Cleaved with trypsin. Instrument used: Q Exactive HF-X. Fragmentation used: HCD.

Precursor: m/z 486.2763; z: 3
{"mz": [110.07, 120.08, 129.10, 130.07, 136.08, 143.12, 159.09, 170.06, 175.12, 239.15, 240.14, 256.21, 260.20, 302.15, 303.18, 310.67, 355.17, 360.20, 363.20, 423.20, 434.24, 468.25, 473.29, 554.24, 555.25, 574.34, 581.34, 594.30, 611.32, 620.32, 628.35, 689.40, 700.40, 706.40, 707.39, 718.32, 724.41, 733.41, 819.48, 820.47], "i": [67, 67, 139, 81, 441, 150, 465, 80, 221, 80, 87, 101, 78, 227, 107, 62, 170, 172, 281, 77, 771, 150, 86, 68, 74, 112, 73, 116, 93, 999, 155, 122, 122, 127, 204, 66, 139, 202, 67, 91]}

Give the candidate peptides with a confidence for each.
QKPGAELLWASTR (very strong, 99%)

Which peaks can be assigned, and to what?
b(2)-H2O^2+ (120.08); imm. W (159.09); y(1) (175.12); b(2)-H2O (239.15); b(2)-NH3 (240.14); y(5)-NH3^2+ (302.15); y(5)^2+ (310.67); PGAE internal (355.17); y(3) (363.20); y(4) (434.24); PGAEL internal (468.25); PGAELL internal (581.34); b(6)-NH3 (594.30); b(6) (611.32); y(5) (620.32); b(7)-H2O (706.40); b(7)-NH3 (707.39); b(7) (724.41); y(6) (733.41); b(8)-H2O (819.48); b(8)-NH3 (820.47)